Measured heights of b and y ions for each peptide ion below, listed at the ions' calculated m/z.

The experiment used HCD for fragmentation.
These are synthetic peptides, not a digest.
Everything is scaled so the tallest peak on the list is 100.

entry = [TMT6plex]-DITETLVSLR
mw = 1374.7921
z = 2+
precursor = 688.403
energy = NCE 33
peak_mz;Abund;assignment
175.12;100.00;y1
288.20;10.00;y2
345.20;97.02;b1
375.24;14.00;y3
458.28;29.00;b2
474.30;8.00;y4
559.33;16.00;b3
587.39;7.00;y5
789.42;37.99;b5
817.48;10.00;y7
902.50;38.99;b6
918.53;27.00;y8
1001.57;26.00;b7
1031.61;31.01;y9
1088.60;15.00;b8
1201.69;5.00;b9

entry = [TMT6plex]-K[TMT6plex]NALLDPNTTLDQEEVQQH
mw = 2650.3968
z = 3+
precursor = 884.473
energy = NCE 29
peak_mz;Abund;assignment
156.08;20.00;y1
284.14;5.00;y2
351.24;1.00;b2^2+
386.76;3.00;b3^2+
412.19;5.00;y3
443.30;10.00;b4^2+
499.84;11.00;b5^2+
511.26;5.00;y4
557.36;100.00;b6^2+
587.43;1.00;b1
605.88;2.00;b7^2+
640.30;3.00;y5
662.90;7.00;b8^2+
713.43;7.00;b9^2+
763.95;8.00;b10^2+
769.35;3.00;y6
769.86;6.00;y13^2+
772.51;1.00;b3
820.49;10.00;b11^2+
878.01;12.00;b12^2+
897.41;3.00;y7
942.04;4.00;b13^2+
998.68;4.00;b5
1006.56;4.00;b14^2+
1012.43;6.00;y8
1071.08;9.00;b15^2+
1113.70;18.01;b6
1120.61;7.00;b16^2+
1125.52;3.00;y9
1184.64;4.00;b17^2+
1226.56;3.00;y10
1248.67;5.00;b18^2+
1324.80;1.00;b8
1327.61;1.00;y11
1538.71;6.00;y13

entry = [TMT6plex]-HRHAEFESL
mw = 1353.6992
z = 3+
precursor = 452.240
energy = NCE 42
peak_mz;Abund;assignment
110.07;22.00;imm. H
132.10;52.00;y1
219.13;21.00;y2
262.17;4.00;b2^2+
330.70;20.00;b3^2+
366.22;22.00;b4^2+
367.23;10.00;b1
430.74;100.00;b5^2+
504.27;25.00;b6^2+
523.33;8.00;b2
568.79;13.00;b7^2+
860.47;5.00;b5

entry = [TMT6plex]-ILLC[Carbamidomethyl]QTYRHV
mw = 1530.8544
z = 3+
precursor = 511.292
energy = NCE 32
peak_mz;Abund;assignment
118.09;7.00;y1
255.15;8.00;y2
287.66;3.00;y4^2+
338.18;7.00;y5^2+
343.25;28.00;b1
411.25;9.00;y3
456.34;95.02;b2
482.23;9.00;y7^2+
569.42;100.00;b3
574.31;33.01;y4
639.37;28.00;b8^2+
675.36;49.00;y5
707.89;26.00;b9^2+
729.45;25.00;b4
803.42;28.00;y6
857.51;6.00;b5
958.56;3.00;b6
963.45;11.00;y7

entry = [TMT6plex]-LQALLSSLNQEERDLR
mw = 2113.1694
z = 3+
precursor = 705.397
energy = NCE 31
peak_mz;Abund;assignment
175.12;6.00;y1
280.17;4.00;y4^2+
288.20;79.98;y2
343.25;4.00;b1
344.69;3.00;y5^2+
471.31;3.00;b2
542.35;4.00;b3
655.43;6.00;b4
730.38;1.00;y12^2+
768.52;4.00;b5
786.92;1.00;y13^2+
822.44;2.00;y14^2+
855.55;2.00;b6
856.48;1.00;b13^2+
886.47;4.00;y15^2+
913.99;100.00;b14^2+
942.58;1.00;b7
970.54;5.00;b15^2+
1426.81;1.00;b11
1555.85;1.00;b12

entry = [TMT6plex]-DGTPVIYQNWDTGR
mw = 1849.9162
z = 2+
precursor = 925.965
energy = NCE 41
peak_mz;Abund;assignment
175.12;54.00;y1
232.14;12.00;y2
333.19;100.00;y3
345.20;56.98;b1
402.22;37.01;b2
448.22;8.00;y4
503.27;52.00;b3
600.32;4.00;b4
634.29;8.00;y5
699.39;56.01;b5
748.34;5.00;y6
812.47;27.00;b6
876.40;4.00;y7
975.53;5.00;b7
1039.46;10.00;y8
1103.59;3.00;b8
1152.54;8.00;y9
1251.61;4.00;y10
1348.66;13.00;y11
1506.73;10.00;y13

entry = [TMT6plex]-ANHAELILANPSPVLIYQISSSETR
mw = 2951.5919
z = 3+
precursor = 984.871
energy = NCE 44
peak_mz;Abund;assignment
175.12;11.00;y1
276.17;13.00;y2
276.66;60.01;b3^2+
301.21;6.00;b1
312.18;37.99;b4^2+
376.70;100.00;b5^2+
405.21;6.00;y3
415.25;27.00;b2
433.24;45.00;b6^2+
489.78;6.00;b7^2+
492.24;3.00;y4
546.32;1.00;b8^2+
552.31;26.00;b3
579.27;2.00;y5
623.35;14.00;b4
666.31;5.00;y6
752.39;33.01;b5
779.39;4.00;y7
865.47;18.99;b6
907.45;3.00;y8
978.56;8.00;b7
1070.51;8.00;y9
1091.64;3.00;b8
1162.68;1.00;b9
1183.60;5.00;y10
1276.72;1.00;b10
1296.68;4.00;y11
1492.80;4.00;y13
1676.89;2.00;y15